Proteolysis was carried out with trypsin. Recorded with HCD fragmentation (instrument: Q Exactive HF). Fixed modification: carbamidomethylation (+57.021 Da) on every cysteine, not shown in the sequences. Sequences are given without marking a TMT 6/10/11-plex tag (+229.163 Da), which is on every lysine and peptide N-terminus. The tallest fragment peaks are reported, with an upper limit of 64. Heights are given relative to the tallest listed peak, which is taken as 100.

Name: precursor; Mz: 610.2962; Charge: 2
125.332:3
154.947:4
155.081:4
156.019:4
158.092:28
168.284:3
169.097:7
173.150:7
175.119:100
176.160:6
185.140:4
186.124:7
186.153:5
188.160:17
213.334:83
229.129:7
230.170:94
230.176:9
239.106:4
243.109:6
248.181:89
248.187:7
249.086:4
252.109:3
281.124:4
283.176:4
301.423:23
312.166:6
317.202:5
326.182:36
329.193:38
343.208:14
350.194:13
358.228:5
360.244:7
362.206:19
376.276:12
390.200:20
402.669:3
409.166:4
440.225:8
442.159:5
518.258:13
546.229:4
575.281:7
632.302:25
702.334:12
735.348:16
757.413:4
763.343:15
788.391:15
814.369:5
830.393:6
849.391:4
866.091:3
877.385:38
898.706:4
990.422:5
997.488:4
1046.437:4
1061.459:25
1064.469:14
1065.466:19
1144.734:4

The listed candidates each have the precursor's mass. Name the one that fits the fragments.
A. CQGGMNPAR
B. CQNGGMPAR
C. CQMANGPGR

The answer is A. b and y ion matches: 11 for A, 8 for B and 6 for C.

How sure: 0.99
Fragment ions: y1-NH3 = 158.092, y1 = 175.119, y4^2+ = 229.129, tag ion = 230.170, internal QGG = 243.109, y3-NH3 = 326.182, y3 = 343.208, a1 = 362.206, b1 = 390.200, y4-NH3 = 440.225, b2 = 518.258, b3 = 575.281, b4 = 632.302, y7 = 702.334, a5 = 735.348, b5 = 763.343, y8 = 830.393, a6 = 849.391, b6 = 877.385